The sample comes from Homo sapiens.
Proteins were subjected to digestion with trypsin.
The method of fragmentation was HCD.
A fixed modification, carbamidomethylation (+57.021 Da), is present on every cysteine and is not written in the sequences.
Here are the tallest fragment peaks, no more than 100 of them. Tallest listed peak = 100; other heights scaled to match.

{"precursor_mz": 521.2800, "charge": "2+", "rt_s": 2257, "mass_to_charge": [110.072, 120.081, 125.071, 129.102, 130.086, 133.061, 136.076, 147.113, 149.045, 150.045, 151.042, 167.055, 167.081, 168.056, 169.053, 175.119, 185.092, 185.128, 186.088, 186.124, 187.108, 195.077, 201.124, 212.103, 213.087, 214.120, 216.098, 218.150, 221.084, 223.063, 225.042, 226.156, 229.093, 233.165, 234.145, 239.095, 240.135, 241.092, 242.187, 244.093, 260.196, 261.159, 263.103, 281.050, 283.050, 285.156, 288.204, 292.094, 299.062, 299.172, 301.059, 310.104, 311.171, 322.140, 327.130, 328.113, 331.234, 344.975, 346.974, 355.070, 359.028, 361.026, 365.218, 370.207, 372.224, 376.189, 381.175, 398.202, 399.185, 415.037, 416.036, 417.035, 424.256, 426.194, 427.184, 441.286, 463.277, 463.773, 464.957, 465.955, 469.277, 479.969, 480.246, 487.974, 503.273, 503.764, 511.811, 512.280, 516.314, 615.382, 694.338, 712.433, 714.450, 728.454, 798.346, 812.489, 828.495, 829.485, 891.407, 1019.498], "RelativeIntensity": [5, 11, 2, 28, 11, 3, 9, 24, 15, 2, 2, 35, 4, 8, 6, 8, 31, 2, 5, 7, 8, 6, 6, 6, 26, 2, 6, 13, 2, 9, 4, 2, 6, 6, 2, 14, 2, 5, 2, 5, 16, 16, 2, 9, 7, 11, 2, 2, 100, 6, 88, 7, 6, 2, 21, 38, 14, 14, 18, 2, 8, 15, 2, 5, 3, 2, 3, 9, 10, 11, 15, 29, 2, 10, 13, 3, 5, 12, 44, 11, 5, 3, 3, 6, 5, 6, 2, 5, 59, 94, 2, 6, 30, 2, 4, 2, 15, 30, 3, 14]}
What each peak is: y1 (147.113), y2 (218.150), y3 (331.234), y5 (516.314), y6 (615.382), y7 (714.450), y8 (829.485), y9^2 (463.773), b2 (213.087), b3 (328.113), b4 (427.184), y1-H2O (129.102), y1-NH3 (130.086), y2-NH3 (201.124), y4-H2O (441.286), b2-H2O (195.077), b3-H2O (310.104), a2 (185.092), a4 (399.185), p-H2O^2 (512.280), int VGQ (285.156), int GQL (299.172), int GQLA (370.207)
Sequences that fit:
- DPN(deam)VVGQLAK 0.90
Monoisotopic mass: 1040.5502 Da
Share of listed intensity explained: 39%
Backbone bonds with an ion: 8 of 9
Precursor neutral mass: 1040.545 Da